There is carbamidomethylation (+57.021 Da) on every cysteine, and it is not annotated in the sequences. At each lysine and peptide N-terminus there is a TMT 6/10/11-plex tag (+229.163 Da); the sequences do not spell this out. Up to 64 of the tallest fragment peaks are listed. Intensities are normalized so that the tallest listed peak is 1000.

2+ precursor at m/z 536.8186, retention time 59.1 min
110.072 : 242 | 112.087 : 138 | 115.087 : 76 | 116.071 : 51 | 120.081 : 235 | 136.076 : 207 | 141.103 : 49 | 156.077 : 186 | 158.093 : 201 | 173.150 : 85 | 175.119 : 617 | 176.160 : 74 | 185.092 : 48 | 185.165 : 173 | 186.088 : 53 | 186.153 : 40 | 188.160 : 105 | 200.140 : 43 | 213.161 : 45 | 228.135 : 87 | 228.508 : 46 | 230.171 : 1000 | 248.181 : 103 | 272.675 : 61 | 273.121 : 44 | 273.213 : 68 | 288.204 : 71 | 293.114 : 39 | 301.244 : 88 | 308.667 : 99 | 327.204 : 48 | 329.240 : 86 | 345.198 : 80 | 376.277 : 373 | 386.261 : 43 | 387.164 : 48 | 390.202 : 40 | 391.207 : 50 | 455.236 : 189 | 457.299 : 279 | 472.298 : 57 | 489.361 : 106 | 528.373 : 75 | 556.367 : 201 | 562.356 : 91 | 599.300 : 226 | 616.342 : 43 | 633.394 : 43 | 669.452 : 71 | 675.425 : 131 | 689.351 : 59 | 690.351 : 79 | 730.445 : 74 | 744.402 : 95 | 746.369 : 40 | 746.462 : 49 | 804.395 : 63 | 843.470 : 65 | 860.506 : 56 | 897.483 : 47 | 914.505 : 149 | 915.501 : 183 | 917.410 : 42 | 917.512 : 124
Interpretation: VQVLNDR
Match confidence: good
Molecular formula: C43[13C]4H82N13[15N]O14 | Share of listed intensity explained: 39% | Bonds covered: 5 of 6 | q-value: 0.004 | Protein's organism: Saccharomyces cerevisiae | Residues the ladder does not order: N5-D6
Assigned peaks:
| m/z | ion |
|---|---|
| 112.087 | imm. R-NH3 |
| 158.093 | y(1)-NH3 |
| 175.119 | y(1) |
| 230.171 | cleaved tag |
| 273.121 | y(2)-NH3 |
| 301.244 | a(1) |
| 327.204 | internal VLN |
| 329.240 | b(1) |
| 387.164 | y(3)-NH3 |
| 457.299 | b(2) |
| 528.373 | a(3) |
| 556.367 | b(3) |
| 616.342 | y(5) |
| 669.452 | b(4) |
| 744.402 | y(6) |

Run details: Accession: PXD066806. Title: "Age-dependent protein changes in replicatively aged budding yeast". Origin (species): Saccharomyces cerevisiae. Sample conditions: strain: BY4743 (diploid); material: isolated nuclei. Protein cleavage by trypsin. Measurements were performed with Q Exactive as the instrument.